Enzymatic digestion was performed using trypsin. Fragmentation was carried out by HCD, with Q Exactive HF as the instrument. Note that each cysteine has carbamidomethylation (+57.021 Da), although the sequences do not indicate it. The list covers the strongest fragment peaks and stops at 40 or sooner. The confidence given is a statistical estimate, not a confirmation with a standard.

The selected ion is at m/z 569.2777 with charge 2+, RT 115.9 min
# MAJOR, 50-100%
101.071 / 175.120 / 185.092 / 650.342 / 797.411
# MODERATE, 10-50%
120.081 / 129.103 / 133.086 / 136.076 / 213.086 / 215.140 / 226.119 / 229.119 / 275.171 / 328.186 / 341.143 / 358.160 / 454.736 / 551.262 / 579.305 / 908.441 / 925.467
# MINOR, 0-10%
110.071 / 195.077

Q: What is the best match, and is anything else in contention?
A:
#1 DPQFAAFWR, probability 0.99

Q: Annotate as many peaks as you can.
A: y6 = 797.41; y5 = 650.34; Q immonium = 101.07; y1 = 175.12; a2 = 185.09; y4 = 579.31; b2 = 213.09; F immonium = 120.08; b3 = 341.14; internal-PQ = 226.12; y7 = 925.47; y7-17 = 908.44; b2-18 = 195.08